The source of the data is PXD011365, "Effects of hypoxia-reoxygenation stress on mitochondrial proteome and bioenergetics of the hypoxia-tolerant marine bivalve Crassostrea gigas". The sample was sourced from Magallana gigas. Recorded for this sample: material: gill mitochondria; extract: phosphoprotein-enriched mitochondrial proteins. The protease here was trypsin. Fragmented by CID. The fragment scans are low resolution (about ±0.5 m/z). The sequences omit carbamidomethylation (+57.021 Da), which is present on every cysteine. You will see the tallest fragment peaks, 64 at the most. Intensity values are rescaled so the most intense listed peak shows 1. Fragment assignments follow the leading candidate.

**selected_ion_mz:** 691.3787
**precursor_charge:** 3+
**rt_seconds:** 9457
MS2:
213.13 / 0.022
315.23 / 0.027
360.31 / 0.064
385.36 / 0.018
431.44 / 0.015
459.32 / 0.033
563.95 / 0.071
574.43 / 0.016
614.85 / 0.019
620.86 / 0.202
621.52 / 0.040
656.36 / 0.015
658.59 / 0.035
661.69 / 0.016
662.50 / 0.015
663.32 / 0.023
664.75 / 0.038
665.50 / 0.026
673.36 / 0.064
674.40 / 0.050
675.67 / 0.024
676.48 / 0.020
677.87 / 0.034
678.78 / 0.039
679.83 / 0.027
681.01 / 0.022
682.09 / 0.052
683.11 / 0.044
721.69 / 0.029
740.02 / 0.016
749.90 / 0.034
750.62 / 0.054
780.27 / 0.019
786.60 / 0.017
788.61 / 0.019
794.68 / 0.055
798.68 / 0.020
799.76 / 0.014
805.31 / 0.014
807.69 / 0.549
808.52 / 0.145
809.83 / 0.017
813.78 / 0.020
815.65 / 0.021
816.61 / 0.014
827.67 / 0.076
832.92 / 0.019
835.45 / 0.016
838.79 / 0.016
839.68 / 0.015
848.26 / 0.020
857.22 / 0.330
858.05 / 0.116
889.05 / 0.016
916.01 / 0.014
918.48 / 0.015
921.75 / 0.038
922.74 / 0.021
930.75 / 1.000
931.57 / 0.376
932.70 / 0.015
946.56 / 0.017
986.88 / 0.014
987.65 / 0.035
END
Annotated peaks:
y9++: 563.95
y10++: 621.52
y11++: 677.87
y12++: 721.69
y13++: 749.90
y14++: 807.69
y15++: 857.22
y16++: 930.75
y16+++: 620.86
b2+: 213.13
b3+: 360.31
b4+: 459.32
Peptide call: VLFVN[+0.9840]GSIDPWHFLSVLK
Estimated confidence: 98%
Mods: deamidation on N5 | Molecular formula: C101H150N22O25 | Theoretical neutral mass: 2071.1142 Da | Mass error: +0.0 ppm | Bond coverage: 8 of 17 | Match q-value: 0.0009 | Observed mass: 2071.114 Da | Stretches of unproven order: V1-L2, P10-K18